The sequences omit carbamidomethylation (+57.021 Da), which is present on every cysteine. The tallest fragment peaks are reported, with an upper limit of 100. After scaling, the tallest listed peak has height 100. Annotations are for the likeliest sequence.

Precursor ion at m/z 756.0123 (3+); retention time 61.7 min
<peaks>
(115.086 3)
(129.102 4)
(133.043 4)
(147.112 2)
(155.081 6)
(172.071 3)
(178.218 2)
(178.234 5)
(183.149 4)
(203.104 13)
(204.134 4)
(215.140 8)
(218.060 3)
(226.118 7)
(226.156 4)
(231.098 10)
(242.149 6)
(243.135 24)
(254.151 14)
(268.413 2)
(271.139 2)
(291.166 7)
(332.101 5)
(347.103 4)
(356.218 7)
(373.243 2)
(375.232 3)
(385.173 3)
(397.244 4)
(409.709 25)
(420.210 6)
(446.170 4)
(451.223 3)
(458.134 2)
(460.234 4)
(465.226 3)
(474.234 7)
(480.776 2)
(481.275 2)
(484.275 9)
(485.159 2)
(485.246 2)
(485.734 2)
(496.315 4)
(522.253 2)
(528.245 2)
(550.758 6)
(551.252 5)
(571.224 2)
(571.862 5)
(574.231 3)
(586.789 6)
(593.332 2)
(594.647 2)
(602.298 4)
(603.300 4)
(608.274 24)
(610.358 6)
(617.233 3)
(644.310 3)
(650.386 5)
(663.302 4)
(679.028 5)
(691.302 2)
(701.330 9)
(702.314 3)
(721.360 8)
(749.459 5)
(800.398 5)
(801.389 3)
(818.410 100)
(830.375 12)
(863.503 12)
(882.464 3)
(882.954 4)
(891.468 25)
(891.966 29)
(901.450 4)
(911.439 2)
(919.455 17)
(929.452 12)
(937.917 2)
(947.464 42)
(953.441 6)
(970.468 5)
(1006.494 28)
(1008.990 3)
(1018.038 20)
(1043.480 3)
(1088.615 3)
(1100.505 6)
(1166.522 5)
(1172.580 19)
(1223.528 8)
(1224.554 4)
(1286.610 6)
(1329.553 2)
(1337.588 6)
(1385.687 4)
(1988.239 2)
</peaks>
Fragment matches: 818.410: y_8, 1006.494: y_10, 409.709: y_8++, 243.135: b_2, 608.274: y_6, 919.455: y_9, 929.452: b_8, 830.375: b_7, 484.275: b_4, 701.330: b_6, 215.140: a_2, 1223.528: y_12, 721.360: y_7, 291.166: y_3, 356.218: b_3, 242.149: internal-LQ, 1337.588: y_13, 420.210: y_4, 1100.505: b_10, 800.398: y_8-H2O, 1166.522: y_11, 551.252: y_5, 332.101: internal-NGC, 446.170: internal-GCEV, 129.102: y_1-H2O, 204.134: y_2, 133.043: imm. C(cam), 460.234: y_9++, 347.103: internal-GCE, 901.450: y_9-H2O, 1043.480: b_9, 801.389: y_8-NH3, 218.060: internal-GC, 451.223: y_9-H2O++, 172.071: internal-NG, 911.439: b_8-H2O, 1329.553: b_12-H2O, 271.139: internal-VNG, 147.112: y_1
ID: LELQGCEVNGCSTPLGMESGK
Certainty: high
Mass error: +3.3 ppm | Intensity explained: 51% | Observed mass: 2265.015 Da | Residues the ladder does not order: L1-E2, G5-C6
Likely interfering peptide: TEPGVPVSLVNPQPSSGHFSTK (3+, m/z 755.72): 231.098: b_2, 385.173: b_4, 947.464: y_9, 1172.580: y_11, 1286.610: y_12, 1385.687: y_13

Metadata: Digestion enzyme: trypsin. The spectra come from Orbitrap Fusion Lumos, and fragmentation was by HCD.